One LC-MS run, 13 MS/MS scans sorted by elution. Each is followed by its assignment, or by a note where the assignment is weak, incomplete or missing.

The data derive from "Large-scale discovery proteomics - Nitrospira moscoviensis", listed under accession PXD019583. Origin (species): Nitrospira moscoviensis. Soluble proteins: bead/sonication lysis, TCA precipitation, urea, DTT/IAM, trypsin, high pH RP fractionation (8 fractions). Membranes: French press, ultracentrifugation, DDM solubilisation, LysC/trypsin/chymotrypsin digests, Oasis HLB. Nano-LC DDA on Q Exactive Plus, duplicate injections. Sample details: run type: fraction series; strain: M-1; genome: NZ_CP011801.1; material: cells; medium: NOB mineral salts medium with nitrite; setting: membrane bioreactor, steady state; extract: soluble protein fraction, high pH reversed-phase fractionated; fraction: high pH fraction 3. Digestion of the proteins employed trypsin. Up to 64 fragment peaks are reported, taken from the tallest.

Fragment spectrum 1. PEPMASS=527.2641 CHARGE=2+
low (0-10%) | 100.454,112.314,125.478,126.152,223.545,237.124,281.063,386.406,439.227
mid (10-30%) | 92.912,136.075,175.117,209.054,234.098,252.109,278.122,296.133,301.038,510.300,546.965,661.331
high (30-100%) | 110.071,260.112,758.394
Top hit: GTHPGVMQAR
P(correct): 30%
Ion assignments: 175.117 = y1 | 758.394 = y7 | 296.133 = b3 | 278.122 = b3-H2O | 110.071 = immonium H

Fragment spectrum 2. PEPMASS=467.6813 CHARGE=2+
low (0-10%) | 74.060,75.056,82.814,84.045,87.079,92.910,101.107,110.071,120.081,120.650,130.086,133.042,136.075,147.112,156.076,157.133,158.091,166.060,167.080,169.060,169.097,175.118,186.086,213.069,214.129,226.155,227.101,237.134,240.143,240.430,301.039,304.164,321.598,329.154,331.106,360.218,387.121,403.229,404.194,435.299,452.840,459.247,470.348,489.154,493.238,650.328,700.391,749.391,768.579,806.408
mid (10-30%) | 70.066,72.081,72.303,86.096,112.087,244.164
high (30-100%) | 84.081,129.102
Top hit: no confident match

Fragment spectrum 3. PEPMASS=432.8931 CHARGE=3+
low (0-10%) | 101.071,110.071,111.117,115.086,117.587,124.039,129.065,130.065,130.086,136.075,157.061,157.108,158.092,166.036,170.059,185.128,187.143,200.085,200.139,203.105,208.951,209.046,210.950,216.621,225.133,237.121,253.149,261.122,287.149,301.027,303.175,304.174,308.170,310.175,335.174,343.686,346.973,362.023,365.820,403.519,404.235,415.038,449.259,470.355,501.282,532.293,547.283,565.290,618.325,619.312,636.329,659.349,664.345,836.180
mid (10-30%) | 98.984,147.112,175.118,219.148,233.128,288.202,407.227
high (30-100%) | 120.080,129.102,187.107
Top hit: FRQQTAGTPYK
P(correct): 98%
Calculated mass: 1295.6622 Da; Taxon: Nitrospira moscoviensis
Ion assignments: 147.112 = y1 | 310.175 = y2 | 407.227 = y3 | 565.290 = y5 | 636.329 = y6 | 304.174 = b2 | 216.621 = b3++ | 129.102 = y1-H2O | 130.086 = y1-NH3 | 547.283 = y5-H2O | 618.325 = y6-H2O | 619.312 = y6-NH3 | 287.149 = b2-NH3 | 404.235 = a3 | 101.071 = immonium Q | 120.080 = immonium F | 136.075 = immonium Y

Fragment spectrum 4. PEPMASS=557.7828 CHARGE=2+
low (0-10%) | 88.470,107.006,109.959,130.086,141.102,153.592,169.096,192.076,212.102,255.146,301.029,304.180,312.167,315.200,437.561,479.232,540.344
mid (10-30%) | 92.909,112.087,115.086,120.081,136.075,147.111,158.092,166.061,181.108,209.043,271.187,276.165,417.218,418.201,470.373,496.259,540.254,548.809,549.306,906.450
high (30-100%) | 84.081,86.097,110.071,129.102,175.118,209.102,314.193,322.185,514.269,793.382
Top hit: AHLPYQETR
P(correct): 60%
Ion assignments: 175.118 = y1 | 276.165 = y2 | 793.382 = y6 | 209.102 = b2 | 322.185 = b3 | 158.092 = y1-NH3 | 181.108 = a2 | 86.097 = immonium L/I | 110.071 = immonium H | 112.087 = immonium R-NH3 | 136.075 = immonium Y

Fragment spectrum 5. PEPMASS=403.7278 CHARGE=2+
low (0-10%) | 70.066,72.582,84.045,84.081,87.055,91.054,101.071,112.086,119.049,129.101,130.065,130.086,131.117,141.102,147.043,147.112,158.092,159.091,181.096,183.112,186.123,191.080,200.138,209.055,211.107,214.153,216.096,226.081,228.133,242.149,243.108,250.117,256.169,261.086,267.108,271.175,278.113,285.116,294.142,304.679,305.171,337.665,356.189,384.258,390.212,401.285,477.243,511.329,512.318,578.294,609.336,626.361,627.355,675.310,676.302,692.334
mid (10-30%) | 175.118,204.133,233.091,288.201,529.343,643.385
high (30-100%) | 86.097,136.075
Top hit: none found

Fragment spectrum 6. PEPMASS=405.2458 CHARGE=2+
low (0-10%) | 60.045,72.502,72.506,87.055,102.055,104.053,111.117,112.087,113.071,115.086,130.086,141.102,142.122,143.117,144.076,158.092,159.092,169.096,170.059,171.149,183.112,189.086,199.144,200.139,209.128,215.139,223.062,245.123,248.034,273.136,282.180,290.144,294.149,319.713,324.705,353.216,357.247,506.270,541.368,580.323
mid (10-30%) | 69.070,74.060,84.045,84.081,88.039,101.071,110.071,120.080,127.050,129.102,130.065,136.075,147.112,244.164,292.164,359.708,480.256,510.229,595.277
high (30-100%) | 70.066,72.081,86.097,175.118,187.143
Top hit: not identified

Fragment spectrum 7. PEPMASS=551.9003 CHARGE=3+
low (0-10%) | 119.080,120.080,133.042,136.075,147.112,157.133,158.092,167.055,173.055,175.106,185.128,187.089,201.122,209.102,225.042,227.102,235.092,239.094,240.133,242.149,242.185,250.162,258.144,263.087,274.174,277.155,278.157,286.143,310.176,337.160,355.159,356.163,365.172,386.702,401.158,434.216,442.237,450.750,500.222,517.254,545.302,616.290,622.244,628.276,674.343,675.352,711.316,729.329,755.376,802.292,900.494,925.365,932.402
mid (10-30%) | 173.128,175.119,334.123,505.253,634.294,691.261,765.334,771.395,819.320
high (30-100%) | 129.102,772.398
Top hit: not identified

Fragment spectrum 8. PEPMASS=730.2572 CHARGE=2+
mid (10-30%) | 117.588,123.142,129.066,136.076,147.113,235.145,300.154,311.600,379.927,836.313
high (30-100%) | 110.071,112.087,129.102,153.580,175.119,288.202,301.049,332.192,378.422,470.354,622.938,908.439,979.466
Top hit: unidentified

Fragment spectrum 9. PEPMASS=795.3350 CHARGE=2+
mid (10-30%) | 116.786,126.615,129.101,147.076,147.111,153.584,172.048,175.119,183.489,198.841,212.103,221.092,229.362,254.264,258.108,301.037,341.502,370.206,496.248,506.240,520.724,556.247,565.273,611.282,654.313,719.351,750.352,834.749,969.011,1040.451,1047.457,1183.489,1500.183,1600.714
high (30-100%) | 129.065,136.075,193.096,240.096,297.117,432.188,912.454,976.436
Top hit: unassigned

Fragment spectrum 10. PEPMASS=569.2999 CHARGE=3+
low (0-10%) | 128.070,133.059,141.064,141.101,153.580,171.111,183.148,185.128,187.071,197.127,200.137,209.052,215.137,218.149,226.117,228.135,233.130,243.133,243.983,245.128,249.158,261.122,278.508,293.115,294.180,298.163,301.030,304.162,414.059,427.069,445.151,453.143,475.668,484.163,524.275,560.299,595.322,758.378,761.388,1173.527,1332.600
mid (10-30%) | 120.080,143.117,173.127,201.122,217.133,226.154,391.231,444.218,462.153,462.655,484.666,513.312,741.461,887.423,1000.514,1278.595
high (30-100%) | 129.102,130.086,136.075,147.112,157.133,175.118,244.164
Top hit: unknown

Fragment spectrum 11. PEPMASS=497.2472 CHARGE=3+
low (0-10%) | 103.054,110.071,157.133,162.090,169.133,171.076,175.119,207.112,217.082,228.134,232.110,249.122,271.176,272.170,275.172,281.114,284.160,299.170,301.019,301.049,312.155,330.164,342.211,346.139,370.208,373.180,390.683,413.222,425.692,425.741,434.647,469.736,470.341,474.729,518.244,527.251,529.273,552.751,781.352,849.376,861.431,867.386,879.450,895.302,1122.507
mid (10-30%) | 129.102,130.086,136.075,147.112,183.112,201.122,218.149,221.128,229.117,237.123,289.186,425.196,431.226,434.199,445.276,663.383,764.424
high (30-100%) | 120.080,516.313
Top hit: RIHEDESVSSLFA
P(correct): 45%
Ion assignments: 237.123 = y2 | 390.683 = b6++ | 867.386 = b7 | 434.199 = b7++ | 527.251 = b9++ | 849.376 = b7-H2O | 425.196 = b7-H2O++ | 425.692 = b7-NH3++ | 474.729 = b8-H2O++ | 518.244 = b9-H2O++ | 1122.507 = b10-H2O | 110.071 = immonium H | 120.080 = immonium F

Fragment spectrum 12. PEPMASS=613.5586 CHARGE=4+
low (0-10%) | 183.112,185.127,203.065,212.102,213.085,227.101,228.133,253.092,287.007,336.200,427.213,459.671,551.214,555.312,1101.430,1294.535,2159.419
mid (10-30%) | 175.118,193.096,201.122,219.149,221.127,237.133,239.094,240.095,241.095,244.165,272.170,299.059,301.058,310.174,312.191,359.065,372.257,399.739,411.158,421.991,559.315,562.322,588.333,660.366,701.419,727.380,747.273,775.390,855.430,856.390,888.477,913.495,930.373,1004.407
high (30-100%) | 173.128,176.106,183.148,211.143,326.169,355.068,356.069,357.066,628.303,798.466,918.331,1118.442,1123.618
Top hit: not identified

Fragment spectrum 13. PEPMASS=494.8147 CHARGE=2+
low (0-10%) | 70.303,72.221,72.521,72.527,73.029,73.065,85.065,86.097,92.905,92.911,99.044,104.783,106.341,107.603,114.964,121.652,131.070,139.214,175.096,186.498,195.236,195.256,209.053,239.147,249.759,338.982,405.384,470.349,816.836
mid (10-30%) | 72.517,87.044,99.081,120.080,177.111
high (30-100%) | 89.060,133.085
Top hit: unassigned